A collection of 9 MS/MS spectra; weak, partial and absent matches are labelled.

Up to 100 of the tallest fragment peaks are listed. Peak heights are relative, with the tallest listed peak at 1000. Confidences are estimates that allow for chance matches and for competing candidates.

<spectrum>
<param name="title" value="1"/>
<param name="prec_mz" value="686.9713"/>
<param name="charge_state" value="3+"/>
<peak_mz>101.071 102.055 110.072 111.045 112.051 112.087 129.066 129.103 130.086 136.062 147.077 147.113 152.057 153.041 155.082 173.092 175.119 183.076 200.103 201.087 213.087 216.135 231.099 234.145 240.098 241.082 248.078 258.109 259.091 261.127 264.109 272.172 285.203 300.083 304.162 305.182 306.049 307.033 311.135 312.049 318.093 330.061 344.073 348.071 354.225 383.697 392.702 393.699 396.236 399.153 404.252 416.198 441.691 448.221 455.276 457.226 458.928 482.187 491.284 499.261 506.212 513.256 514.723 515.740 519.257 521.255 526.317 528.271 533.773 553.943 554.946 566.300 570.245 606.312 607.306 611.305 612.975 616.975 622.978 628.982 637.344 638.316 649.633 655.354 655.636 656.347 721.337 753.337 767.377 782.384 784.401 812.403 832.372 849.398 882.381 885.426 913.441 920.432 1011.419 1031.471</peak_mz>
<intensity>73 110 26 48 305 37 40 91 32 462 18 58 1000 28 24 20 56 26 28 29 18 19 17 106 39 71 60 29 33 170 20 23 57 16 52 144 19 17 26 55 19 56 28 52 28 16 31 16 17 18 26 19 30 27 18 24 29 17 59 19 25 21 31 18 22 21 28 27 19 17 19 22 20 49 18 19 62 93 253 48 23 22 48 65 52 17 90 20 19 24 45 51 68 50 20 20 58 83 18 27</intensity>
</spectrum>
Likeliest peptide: RKS[+79.9663]TAEEEQAQDDSVASK
Posterior probability: 75%
Next best: RKST[+79.9663]AEEEQAQDDSVASK (prob. 25%)
Source protein: Polarity defective-5 (pod-5, Q1K7Q6) | Neutral mass: 2057.892 Da
Fragment annotation under the best match: 101.07 [Imm-Q], 102.06 [Imm-E], 112.09 [Imm-R-NH3], 129.10 [y1-H2O], 130.09 [y1-NH3], 147.11 [y1], 216.14 [y2-H2O], 234.15 [y2], 285.20 [b2], 300.08 [int DDS-H2O], 305.18 [y3], 318.09 [int DDS], 354.23 [b3-H3PO4], 392.70 [b7-H3PO4^2], 404.25 [y4], 416.20 [y8-H2O^2], 441.69 [b7^2], 455.28 [b4-H3PO4], 457.23 [b8-H3PO4^2], 491.28 [y5], 506.21 [b8^2], 515.74 [y10-H2O^2], 521.26 [b9-H3PO4^2], 526.32 [b5-H3PO4], 570.25 [b9^2], 606.31 [y6], 655.35 [b6-H3PO4], 721.34 [y7], 753.34 [b6], 784.40 [b7-H3PO4], 832.37 [y8-NH3], 849.40 [y8], 882.38 [b7], 913.44 [b8-H3PO4], 920.43 [y9], 1011.42 [b8], 1031.47 [y10-NH3]

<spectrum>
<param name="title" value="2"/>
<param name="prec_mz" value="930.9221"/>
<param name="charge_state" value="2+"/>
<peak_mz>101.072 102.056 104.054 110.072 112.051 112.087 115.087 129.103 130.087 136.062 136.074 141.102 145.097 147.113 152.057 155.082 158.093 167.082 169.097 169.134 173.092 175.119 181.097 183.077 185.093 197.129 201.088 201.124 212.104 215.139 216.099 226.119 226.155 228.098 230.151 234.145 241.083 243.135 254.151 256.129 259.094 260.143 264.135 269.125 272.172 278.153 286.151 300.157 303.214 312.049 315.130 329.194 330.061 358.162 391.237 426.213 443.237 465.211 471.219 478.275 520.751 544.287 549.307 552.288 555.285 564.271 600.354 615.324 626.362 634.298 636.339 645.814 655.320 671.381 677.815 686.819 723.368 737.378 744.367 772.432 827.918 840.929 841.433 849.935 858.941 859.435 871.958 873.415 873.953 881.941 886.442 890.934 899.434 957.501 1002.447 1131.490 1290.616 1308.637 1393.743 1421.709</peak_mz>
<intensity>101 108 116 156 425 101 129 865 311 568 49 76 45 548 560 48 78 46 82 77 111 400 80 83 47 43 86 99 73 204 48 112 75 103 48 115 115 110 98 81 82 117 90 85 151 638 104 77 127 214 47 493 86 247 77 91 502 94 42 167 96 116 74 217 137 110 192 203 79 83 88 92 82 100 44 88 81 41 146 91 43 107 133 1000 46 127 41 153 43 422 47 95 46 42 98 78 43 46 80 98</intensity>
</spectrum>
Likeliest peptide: TARPGS[+79.9663]GQGM[+15.9949]VSSASIMK
Posterior probability: 98%
Elemental formula: C71H126N23O29PS2 | Mass error: +1.4 ppm | Source protein: Exocyst complex protein exo70 (exo70, Q6MFS1) | Neutral mass: 1859.830 Da
Fragment annotation: 101.07 [Imm-Q], 104.05 [Imm-M], 112.09 [Imm-R-NH3], 129.10 [y1-H2O], 130.09 [y1-NH3], 145.10 [a2], 147.11 [y1], 155.08 [b2-H2O], 173.09 [b2], 260.14 [y2-H2O], 278.15 [y2], 329.19 [b3], 391.24 [y3], 471.22 [b10-H3PO4^2], 478.28 [y4], 520.75 [b11-H3PO4^2], 549.31 [y5], 552.29 [b6-H3PO4], 564.27 [b12-H3PO4^2], 636.34 [y6], 686.82 [b15-H3PO4^2], 723.37 [y7], 737.38 [b8-H3PO4], 881.94 [p-H3PO4^2]

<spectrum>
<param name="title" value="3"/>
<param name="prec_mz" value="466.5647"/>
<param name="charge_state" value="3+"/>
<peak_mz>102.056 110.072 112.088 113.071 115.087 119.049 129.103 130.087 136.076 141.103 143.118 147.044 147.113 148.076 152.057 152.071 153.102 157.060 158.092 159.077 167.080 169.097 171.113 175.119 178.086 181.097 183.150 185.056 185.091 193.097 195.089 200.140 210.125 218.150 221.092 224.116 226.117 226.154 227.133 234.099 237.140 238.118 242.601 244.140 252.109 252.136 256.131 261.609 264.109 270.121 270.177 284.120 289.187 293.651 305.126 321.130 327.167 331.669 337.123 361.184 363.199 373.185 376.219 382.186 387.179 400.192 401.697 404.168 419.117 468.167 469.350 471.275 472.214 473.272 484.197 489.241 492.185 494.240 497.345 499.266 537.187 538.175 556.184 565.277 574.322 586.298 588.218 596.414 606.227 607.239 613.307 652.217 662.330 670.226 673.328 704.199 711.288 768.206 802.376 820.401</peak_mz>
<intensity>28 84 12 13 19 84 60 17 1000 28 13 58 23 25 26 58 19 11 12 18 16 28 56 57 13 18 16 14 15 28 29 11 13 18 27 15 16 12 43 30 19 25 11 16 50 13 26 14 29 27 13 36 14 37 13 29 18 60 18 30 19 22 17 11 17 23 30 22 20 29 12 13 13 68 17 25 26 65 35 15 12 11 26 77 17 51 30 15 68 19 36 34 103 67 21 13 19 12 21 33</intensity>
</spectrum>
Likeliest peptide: RSSS[+79.9663]VNLTPSAAK
Posterior probability: 45%
Next best: RSS[+79.9663]SVNLTPSAAK (prob. 35%); RSSSVNLT[+79.9663]PSAAK (prob. 5%)
Source protein: Histone deacetylase HosB (hda-4, Q7S8C9) | Neutral mass: 1396.672 Da
Fragment annotation under the best match: 112.09 [Imm-R-NH3], 129.10 [y1-H2O], 130.09 [y1-NH3], 147.11 [y1], 200.14 [y2-H2O], 218.15 [y2], 237.14 [y5^2], 244.14 [b2], 289.19 [y3], 376.22 [y4], 400.19 [b4-H3PO4], 473.27 [y5], 499.27 [b5-H3PO4], 574.32 [y6], 613.31 [b6-H3PO4], 711.29 [b6]

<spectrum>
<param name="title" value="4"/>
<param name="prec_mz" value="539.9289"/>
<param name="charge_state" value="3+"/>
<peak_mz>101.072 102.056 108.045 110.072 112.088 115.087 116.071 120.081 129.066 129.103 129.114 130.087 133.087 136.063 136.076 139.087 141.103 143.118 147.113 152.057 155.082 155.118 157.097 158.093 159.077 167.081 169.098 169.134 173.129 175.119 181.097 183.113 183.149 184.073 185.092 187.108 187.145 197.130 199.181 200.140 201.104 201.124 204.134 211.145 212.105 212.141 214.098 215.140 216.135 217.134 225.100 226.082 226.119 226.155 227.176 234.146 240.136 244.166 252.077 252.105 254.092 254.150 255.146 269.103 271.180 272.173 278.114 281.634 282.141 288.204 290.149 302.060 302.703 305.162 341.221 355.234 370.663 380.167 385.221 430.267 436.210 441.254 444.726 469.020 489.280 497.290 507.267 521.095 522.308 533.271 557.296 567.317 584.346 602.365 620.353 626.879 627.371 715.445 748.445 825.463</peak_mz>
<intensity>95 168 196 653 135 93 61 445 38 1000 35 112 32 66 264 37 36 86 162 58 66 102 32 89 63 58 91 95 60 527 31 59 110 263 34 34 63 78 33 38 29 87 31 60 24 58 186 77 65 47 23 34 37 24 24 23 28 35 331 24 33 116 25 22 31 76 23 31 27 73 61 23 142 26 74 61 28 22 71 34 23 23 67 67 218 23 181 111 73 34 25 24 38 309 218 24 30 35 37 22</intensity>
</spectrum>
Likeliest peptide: KENSS[+79.9663]PFKINAFR
Posterior probability: 60%
Next best: KENS[+79.9663]SPFKINAFR (prob. 30%)
Source protein: Serine/threonine protein kinase (stk-46, V5IPB8) | Neutral mass: 1616.765 Da
Fragment annotation under the best match: 102.06 [Imm-E], 112.09 [Imm-R-NH3], 120.08 [Imm-F], 129.11 [Imm-R], 158.09 [y1-NH3], 175.12 [y1], 240.14 [b2-H2O], 305.16 [y2-NH3], 507.27 [y4], 620.35 [y5], 748.45 [y6]

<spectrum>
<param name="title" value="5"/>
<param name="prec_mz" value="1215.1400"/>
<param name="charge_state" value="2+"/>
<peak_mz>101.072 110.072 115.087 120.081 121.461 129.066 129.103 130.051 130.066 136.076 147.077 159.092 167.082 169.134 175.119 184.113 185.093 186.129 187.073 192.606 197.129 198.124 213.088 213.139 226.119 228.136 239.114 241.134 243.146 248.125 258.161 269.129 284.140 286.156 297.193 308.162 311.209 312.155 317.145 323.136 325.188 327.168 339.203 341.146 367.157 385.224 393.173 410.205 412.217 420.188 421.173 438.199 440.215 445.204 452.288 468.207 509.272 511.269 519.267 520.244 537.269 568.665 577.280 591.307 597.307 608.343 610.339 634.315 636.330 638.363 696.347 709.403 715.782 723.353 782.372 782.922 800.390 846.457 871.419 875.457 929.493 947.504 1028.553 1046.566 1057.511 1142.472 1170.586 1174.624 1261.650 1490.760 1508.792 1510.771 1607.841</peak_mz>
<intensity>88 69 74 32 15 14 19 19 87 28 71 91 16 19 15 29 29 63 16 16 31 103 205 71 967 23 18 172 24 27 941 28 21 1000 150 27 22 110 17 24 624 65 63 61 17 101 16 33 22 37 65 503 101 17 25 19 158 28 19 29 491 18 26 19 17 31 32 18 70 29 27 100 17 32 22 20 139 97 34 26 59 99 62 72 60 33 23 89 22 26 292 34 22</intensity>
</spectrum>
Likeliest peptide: WVVPDPQVPGALIWAHTVQSTQ
Posterior probability: 99%
Elemental formula: C113H169N29O31 | Mass error: +4.7 ppm | Source protein: Bifunctional D12/D15 fatty acid desaturase (NCU09497, Q7S008) | Neutral mass: 2428.265 Da
Fragment annotation: 101.07 [Imm-Q], 110.07 [Imm-H], 129.07 [y1-H2O], 130.05 [y1-NH3], 147.08 [y1], 159.09 [Imm-W], 226.12 [int PGA], 248.13 [y2], 258.16 [a2], 286.16 [b2], 312.16 [int VPD], 317.15 [y3-H2O], 325.19 [int PQV], 339.20 [int PGAL], 341.15 [int DPQ], 385.22 [b3], 438.20 [int PDPQ], 440.22 [int DPQV], 445.20 [y4-H2O], 452.29 [int PGALI], 537.27 [int PDPQV], 597.31 [b5], 782.37 [y7-H2O], 800.39 [y7], 871.42 [y8], 875.46 [b16-NH3^2], 1057.51 [y9], 1170.59 [y10], 1508.79 [y14], 1607.84 [y15]

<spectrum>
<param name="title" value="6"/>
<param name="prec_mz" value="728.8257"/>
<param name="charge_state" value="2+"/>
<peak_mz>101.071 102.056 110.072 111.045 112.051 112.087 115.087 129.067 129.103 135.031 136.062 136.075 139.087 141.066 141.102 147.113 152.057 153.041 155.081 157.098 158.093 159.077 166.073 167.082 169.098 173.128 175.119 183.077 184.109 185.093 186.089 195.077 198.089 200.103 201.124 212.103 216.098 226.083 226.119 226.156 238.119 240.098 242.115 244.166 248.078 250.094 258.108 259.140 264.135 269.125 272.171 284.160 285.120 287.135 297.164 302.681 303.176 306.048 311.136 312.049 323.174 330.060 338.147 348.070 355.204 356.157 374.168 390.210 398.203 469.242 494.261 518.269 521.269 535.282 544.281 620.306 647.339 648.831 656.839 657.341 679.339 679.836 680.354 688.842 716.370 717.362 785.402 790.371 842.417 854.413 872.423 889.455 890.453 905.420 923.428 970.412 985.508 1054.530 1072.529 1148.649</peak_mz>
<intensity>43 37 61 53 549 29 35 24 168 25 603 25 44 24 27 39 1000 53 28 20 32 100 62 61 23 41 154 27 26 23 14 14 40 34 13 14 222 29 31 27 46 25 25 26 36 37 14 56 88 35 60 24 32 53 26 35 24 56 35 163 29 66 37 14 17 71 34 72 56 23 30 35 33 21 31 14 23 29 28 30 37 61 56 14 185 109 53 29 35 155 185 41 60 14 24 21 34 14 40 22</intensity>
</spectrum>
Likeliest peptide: TGGASISS[+79.9663]PTQGGTR
Posterior probability: 85%
Next best: TGGASIS[+79.9663]SPTQGGTR (prob. 15%)
Elemental formula: C54H94N19O26P | Mass error: +0.9 ppm | Source protein: GTPase Ras2p (NCU06111, Q7S5H7) | Neutral mass: 1455.637 Da
Fragment annotation under the best match: 101.07 [Imm-Q], 112.09 [Imm-R-NH3], 141.07 [b2-H2O], 158.09 [y1-NH3], 159.08 [b2], 175.12 [y1], 186.09 [int GGA], 198.09 [b3-H2O], 216.10 [b3], 259.14 [y2-NH3], 269.13 [b4-H2O], 287.14 [b4], 356.16 [b5-H2O], 374.17 [b5], 390.21 [y4], 469.24 [b6-H2O], 518.27 [y5], 679.84 [p-H3PO4^2], 716.37 [y7], 872.42 [y9-H3PO4], 985.51 [y10-H3PO4]

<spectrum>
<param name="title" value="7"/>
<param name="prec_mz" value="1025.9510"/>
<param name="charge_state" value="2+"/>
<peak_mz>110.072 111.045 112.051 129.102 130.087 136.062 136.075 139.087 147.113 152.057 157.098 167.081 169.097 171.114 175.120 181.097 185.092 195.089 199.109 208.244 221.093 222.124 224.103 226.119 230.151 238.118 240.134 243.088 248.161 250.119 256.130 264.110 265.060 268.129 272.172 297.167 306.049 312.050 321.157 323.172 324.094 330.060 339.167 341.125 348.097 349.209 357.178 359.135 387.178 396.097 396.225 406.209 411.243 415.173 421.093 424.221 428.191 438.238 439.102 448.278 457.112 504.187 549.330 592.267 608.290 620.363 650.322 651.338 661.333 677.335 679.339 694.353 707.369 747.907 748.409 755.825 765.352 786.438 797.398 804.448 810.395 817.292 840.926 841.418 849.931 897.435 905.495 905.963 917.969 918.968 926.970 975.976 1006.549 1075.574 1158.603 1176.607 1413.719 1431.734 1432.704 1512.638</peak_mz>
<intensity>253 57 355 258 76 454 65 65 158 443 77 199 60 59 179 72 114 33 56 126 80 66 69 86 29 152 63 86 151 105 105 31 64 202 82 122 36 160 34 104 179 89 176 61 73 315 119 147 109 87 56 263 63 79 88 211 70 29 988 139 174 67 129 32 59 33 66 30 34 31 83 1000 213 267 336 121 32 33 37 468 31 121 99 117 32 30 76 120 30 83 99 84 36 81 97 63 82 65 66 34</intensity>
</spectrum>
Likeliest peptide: GVS[+79.9663]PTPSATS[+79.9663]TTPSATVTTK
Posterior probability: 65%
Next best: GVS[+79.9663]PTPSAT[+79.9663]STTPSATVTTK (prob. 20%); GVSPT[+79.9663]PSATS[+79.9663]TTPSATVTTK (prob. 10%)
Source protein: Dolichyl-diphosphooligosaccharide--protein glycosyltransferase subunit OST2 (NCU09216, Q1K6C9) | Neutral mass: 2049.887 Da
Fragment annotation under the best match: 129.10 [a2], 130.09 [y1-NH3], 139.09 [b2-H2O], 147.11 [y1], 157.10 [b2], 226.12 [b3-H3PO4], 230.15 [y2-H2O], 238.12 [int PSA-H2O], 248.16 [y2], 256.13 [int PSA], 323.17 [b4-H3PO4], 324.09 [b3], 349.21 [y3], 357.18 [int TPSA], 424.22 [b5-H3PO4], 448.28 [y4], 504.19 [b5-H2O], 549.33 [y5], 620.36 [y6], 679.34 [b8-H3PO4], 786.44 [y8-H2O], 804.45 [y8], 905.50 [y9], 1006.55 [y10], 1075.57 [y11-H3PO4], 1176.61 [y12-H3PO4], 1431.73 [y15-H3PO4]

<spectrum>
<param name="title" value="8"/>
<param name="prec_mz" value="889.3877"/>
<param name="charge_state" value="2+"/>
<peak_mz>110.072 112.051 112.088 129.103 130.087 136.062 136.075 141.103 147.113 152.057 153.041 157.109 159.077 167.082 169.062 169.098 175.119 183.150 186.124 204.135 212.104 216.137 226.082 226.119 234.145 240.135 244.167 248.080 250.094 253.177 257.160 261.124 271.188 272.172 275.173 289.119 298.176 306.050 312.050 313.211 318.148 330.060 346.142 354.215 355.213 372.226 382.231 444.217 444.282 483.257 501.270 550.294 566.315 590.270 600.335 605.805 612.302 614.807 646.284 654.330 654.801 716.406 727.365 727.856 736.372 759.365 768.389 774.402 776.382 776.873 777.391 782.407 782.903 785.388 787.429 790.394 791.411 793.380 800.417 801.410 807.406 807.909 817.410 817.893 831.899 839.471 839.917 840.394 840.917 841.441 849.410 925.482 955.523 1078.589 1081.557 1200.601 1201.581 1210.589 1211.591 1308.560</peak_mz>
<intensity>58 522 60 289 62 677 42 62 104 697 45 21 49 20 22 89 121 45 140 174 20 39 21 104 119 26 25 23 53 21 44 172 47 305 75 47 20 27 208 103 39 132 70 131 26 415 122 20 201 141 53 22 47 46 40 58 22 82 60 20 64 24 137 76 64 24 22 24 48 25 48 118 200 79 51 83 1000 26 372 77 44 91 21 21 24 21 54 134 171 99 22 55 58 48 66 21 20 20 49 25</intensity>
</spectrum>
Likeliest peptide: RRS[+79.9663]PS[+79.9663]IQYEEPAGK
Posterior probability: 98%
Elemental formula: C69H114N22O29P2 | Mass error: +0.6 ppm | Source protein: AAA+ ATPase domain-containing protein (NCU06484, Q7RYJ0) | Neutral mass: 1776.761 Da
Fragment annotation: 112.09 [Imm-R-NH3], 129.10 [y1-H2O], 130.09 [y1-NH3], 136.08 [Imm-Y], 147.11 [y1], 186.12 [y2-H2O], 204.14 [y2], 257.16 [y3-H2O], 275.17 [y3], 313.21 [b2], 354.22 [y4-H2O], 372.23 [y4], 382.23 [b3-H3PO4], 444.22 [b7-H3PO4^2], 483.26 [y5-H2O], 501.27 [y5], 590.27 [b9-H3PO4^2], 612.30 [y6-H2O], 646.28 [b5-H3PO4], 759.37 [b6-H3PO4], 793.38 [y7], 1200.60 [y11-H3PO4]

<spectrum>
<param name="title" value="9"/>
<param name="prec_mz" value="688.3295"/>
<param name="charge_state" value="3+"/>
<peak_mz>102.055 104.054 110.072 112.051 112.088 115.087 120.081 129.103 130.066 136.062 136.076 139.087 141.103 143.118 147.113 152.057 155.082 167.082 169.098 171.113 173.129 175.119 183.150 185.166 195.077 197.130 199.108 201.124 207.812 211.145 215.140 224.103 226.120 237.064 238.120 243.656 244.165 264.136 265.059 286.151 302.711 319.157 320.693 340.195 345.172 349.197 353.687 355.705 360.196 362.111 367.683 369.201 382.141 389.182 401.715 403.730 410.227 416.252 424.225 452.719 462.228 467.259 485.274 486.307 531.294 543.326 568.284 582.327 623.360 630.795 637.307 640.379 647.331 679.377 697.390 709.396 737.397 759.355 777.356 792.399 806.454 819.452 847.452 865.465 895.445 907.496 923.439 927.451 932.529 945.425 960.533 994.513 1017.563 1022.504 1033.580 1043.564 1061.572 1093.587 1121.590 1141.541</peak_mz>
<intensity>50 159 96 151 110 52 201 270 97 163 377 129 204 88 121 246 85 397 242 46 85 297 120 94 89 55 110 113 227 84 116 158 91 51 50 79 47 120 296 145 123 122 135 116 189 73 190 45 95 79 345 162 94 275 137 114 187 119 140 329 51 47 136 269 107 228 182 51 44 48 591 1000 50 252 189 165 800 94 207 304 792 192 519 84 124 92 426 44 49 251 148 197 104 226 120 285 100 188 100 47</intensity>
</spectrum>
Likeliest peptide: REGPQS[+79.9663]PLLTPS[+79.9663]PGPLTR
Posterior probability: 99%
Elemental formula: C83H141N25O32P2 | Mass error: +0.8 ppm | Source protein: UDP-glucose 6-dehydrogenase (NCU08228, Q7S3L5) | Neutral mass: 2061.967 Da
Fragment annotation: 102.06 [Imm-E], 112.09 [Imm-R-NH3], 175.12 [y1], 243.66 [y4^2], 286.15 [b2], 319.16 [b6-H3PO4^2], 320.69 [y6^2], 362.11 [int PS[+79.9663]P], 367.68 [b7-H3PO4^2], 403.73 [y8-H3PO4^2], 424.23 [b8-H3PO4^2], 452.72 [y8^2], 486.31 [y4], 531.29 [b10-H3PO4^2], 543.33 [y5], 568.28 [b5], 637.31 [b6-H3PO4], 640.38 [y6], 709.40 [y7-H3PO4], 806.45 [y8-H3PO4], 847.45 [b8-H3PO4], 907.50 [y9-H3PO4], 945.43 [b8], 960.53 [b9-H3PO4], 1061.57 [b10-H3PO4], 1141.54 [b10-H2O]

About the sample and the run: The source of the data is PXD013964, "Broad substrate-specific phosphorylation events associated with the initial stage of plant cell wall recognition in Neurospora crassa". Sampled organism(s): Neurospora crassa. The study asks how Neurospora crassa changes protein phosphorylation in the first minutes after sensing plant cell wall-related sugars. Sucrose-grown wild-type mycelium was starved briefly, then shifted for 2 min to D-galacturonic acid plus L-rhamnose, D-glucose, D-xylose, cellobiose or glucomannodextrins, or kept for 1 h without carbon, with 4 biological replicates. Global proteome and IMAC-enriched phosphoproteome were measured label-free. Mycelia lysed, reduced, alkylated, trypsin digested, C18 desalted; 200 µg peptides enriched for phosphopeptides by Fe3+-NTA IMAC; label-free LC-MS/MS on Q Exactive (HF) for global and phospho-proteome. Digested with trypsin.